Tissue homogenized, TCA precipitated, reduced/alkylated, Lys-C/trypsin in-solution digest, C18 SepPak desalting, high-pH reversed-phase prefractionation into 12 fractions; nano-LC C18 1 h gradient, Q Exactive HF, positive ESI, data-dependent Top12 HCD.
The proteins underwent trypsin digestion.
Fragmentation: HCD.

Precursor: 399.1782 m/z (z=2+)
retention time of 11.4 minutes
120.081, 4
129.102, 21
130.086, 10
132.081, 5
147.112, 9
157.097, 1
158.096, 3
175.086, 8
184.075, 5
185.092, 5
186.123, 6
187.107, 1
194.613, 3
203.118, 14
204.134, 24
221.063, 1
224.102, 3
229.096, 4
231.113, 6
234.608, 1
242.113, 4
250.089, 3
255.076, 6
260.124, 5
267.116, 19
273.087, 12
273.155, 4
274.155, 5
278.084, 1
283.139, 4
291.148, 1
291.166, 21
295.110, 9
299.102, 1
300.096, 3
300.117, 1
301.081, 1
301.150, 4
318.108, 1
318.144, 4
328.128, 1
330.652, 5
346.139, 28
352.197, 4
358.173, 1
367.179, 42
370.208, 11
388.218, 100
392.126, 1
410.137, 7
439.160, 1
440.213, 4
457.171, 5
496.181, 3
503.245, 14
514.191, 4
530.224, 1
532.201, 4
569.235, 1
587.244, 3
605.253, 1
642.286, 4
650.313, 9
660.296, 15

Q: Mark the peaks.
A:
  147.112 y1
  204.134 y2
  291.166 y3
  388.218 y4
  194.613 y4++
  503.245 y5
  650.313 y6
  295.110 b2
  410.137 b3
  129.102 y1-H2O
  130.086 y1-NH3
  186.123 y2-H2O
  187.107 y2-NH3
  273.155 y3-H2O
  370.208 y4-H2O
  231.113 b2-CH4SO
  346.139 b3-CH4SO
  392.126 b3-H2O
  530.224 b5-CH4SO
  587.244 b6-CH4SO
  267.116 a2
  367.179 p-CH4SO++
  157.097 int PS-CO
  185.092 int PS
  224.102 int PSG-H2O
  242.113 int PSG
  300.117 int DPS
  120.081 immonium F

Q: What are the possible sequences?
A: M(ox)FDPSGK
Posterior probability: 99%

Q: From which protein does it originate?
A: Myosin regulatory light chain 2, atrial isoform (MYL7, Q01449), residues 113 to 119.

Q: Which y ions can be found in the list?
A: y1, y2, y3, y4, y5 and y6.

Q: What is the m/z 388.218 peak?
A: m/z 388.218 is due to y4, that is, the last 4 residues (PSGK), charge 1+.

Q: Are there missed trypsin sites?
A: No missed sites.